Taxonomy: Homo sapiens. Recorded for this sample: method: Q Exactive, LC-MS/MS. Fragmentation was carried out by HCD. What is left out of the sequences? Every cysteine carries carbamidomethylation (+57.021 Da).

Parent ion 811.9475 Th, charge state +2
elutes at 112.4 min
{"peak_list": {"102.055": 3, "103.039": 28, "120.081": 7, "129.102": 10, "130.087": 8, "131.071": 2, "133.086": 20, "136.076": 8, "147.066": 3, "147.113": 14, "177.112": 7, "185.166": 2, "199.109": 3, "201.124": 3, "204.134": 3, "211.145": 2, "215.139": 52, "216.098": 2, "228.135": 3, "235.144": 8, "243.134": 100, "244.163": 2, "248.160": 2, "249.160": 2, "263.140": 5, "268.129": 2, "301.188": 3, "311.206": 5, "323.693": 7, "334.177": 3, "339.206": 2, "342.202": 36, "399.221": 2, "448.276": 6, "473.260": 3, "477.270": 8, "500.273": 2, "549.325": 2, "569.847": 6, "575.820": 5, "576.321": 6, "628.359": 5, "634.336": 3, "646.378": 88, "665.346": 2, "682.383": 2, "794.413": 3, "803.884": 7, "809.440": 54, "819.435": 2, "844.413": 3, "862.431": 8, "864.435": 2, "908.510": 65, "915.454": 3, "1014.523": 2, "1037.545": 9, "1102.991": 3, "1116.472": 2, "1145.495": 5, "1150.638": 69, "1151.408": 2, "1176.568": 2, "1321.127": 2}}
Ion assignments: 147.113 is y1+ +K, 248.160 is y2+ +T, 448.276 is y4+ +SL, 549.325 is y5+ +T, 646.378 is y6+ +P, 809.440 is y7+ +Y, 908.510 is y8+ +V, 1037.545 is y9+ +E, 1150.638 is y10+ +L, 575.820 is y10++, 129.102 is y1-H2O+, 130.087 is y1-NH3+, 399.221 is b7-NH3++, 199.109 is int. PT, 201.124 is int. SL, 215.139 is int. TL, 235.144 is int. VY-CO, 243.134 is int. LE, 263.140 is int. VY, 342.202 is int. LEV, 500.273 is int. PTSLT, 102.055 is imm. E, 136.076 is imm. Y, 576.321 is y10++ iso1
ID: [Carbamyl]-STLKLEVYPTSLTK
Chance of being right: 0.85
Competing matches: other 0.15
Modified residues: carbamylation on the N-terminus
Monoisotopic mass: 1621.8927 Da
Bond coverage: 9 of 13
From protein: UDP-glucuronosyltransferase 2B10 (UGT2B10, P36537)
Organism: Homo sapiens
Precursor neutral mass: 1621.880 Da
Order not shown by the fragments: S1-K4, S11-L12